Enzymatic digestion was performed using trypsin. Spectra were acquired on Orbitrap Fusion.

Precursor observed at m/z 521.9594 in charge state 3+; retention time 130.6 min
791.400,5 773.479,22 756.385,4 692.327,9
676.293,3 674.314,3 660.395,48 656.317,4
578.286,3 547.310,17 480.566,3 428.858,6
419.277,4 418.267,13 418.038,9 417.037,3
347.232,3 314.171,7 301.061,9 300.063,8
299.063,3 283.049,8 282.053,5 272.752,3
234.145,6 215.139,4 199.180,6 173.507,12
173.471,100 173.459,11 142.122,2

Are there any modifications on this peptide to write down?
None.

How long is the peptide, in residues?
Peptide length = 14 residues.

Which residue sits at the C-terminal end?
The residue is lysine (K).

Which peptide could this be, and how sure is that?
LTTDFNVIIEALSK
Conf.: secure, 99%

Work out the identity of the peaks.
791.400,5[b(7)] 773.479,22[y(7)] 756.385,4[?] 692.327,9[b(6)]
676.293,3[?] 674.314,3[b(6)-H2O] 660.395,48[y(6)] 656.317,4[?]
578.286,3[b(5)] 547.310,17[y(5)] 480.566,3[?] 428.858,6[?]
419.277,4[?] 418.267,13[y(4)] 418.038,9[?] 417.037,3[?]
347.232,3[y(3)] 314.171,7[internal-IEA] 301.061,9[?] 300.063,8[?]
299.063,3[?] 283.049,8[?] 282.053,5[?] 272.752,3[?]
234.145,6[y(2)] 215.139,4[b(2)] 199.180,6[?] 173.507,12[?]
173.471,100[?] 173.459,11[?] 142.122,2[?]